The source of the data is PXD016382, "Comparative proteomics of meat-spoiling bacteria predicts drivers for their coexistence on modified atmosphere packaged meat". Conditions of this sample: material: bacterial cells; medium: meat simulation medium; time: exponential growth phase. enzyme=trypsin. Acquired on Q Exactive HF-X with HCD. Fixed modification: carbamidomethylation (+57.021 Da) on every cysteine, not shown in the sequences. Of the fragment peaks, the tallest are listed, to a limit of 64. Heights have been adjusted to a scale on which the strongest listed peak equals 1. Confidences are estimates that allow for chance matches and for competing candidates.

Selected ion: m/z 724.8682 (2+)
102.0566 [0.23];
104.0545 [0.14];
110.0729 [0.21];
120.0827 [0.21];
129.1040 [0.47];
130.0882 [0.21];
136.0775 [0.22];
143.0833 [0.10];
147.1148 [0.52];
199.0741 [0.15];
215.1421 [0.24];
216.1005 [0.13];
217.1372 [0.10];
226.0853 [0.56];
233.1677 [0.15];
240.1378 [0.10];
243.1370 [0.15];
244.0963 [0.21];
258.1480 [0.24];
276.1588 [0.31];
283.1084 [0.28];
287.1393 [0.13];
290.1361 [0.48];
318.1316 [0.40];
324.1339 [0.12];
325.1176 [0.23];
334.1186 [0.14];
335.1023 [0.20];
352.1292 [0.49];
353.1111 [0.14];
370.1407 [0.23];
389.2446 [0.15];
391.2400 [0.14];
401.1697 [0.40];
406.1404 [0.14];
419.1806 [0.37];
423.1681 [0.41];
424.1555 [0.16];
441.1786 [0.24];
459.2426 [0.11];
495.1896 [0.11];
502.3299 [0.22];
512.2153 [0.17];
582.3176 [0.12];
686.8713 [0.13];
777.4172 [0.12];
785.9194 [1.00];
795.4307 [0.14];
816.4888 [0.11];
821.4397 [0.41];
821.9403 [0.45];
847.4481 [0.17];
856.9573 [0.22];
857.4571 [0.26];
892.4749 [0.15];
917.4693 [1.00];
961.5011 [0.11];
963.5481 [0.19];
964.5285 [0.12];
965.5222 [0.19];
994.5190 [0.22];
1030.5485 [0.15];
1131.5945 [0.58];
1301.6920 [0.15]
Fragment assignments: 147.1148 [y1 +K]; 917.4693 [y9]; 459.2426 [y9++]; 1030.5485 [y10 +L]; 1131.5945 [y11 +T]; 318.1316 [b2 +MW]; 419.1806 [b3 +T]; 129.1040 [y1-H2O]; 130.0882 [y1-NH3]; 401.1697 [b3-H2O]; 290.1361 [a2]; 102.0566 [imm E]; 104.0545 [imm M]
Assignment: MWTLPSDISEAAK
Confidence: fairly high
Other contenders: n/a
Modified residues: none; Elemental formula: C64H101N15O21S; Calculated monoisotopic mass: 1447.7017 Da; Explained intensity: 31%; Source protein: isochorismate synthase (RAK27_10685, A0AAW9JWX6); Precursor neutral mass: 1447.722 Da